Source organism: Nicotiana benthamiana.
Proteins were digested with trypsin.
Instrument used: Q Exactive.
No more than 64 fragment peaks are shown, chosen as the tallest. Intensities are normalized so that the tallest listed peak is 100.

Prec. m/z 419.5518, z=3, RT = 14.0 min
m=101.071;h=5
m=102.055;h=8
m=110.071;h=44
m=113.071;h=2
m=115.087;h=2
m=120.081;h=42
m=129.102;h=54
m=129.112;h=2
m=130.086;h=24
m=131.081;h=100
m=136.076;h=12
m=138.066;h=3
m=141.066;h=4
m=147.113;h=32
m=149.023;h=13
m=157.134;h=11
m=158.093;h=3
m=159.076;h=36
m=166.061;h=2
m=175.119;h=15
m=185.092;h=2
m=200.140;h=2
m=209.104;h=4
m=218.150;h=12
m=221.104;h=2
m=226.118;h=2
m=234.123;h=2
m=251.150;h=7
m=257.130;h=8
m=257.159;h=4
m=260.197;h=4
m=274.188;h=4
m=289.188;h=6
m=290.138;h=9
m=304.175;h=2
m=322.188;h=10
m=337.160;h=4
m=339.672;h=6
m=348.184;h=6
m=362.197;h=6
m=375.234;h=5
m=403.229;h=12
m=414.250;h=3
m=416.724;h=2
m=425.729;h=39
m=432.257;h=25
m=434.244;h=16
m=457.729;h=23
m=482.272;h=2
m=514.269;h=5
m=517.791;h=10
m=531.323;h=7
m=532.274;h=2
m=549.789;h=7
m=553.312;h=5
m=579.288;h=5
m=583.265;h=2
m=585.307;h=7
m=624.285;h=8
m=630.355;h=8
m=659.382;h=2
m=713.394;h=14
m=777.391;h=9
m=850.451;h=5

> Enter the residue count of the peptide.
The peptide is 12 residues long.

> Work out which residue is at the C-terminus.
Lysine, i.e. K.

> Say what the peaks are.
Imm-H = 110.071 | y1-H2O = 129.102 | y1-NH3 = 130.086 | a2 = 131.081 | b2-H2O = 141.066 | y1 = 147.113 | b2 = 159.076 | y2-H2O = 200.140 | y2 = 218.150 | int LH = 251.150 | y3 = 289.188 | int ALH = 322.188 | y4 = 403.229 | y8-CH4SO++ = 425.729 | y8++ = 457.729 | y9-CH4SO++ = 482.272 | y9++ = 514.269 | y10-CH4SO++ = 517.791 | y10++ = 549.789 | y11-CH4SO++ = 553.312 | y11++ = 585.307 | y6 = 630.355 | y7-CH4SO = 713.394 | y7 = 777.391 | y8-CH4SO = 850.451

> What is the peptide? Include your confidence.
SAALHM(+15.99)NINAAK
ID confidence: 99%

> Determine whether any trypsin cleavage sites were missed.
No missed sites.

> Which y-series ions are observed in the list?
y1, y2, y3, y4, y6, y7, y8, y9, y10 and y11.

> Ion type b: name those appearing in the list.
b2.